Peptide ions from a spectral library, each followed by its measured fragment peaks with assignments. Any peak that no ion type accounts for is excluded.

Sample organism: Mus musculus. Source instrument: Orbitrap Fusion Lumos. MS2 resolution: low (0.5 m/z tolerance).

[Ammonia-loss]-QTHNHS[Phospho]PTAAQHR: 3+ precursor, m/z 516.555
175.1	60	y1
312.2	19	y2
332.2	20	b3-H2O
335.7	50	b6-H3PO4++
342.1	18	y6++
350.3	28	b3
384.3	23	b7-H3PO4++
390.9	24	y7++
434.9	36	b8-H3PO4++
440.3	38	y3
464.3	33	b4
484.2	97	prec-H3PO4+++
511.3	100	y4
512.3	32	y4 13C
582.3	82	y5
583.3	35	y5 13C
683.4	29	y6
780.5	30	y7
781.4	16	y7 13C
Confidence: 90%
Not ruled out: [Ammonia-loss]-QT[Phospho]HNHSPTAAQHR (confidence 5%)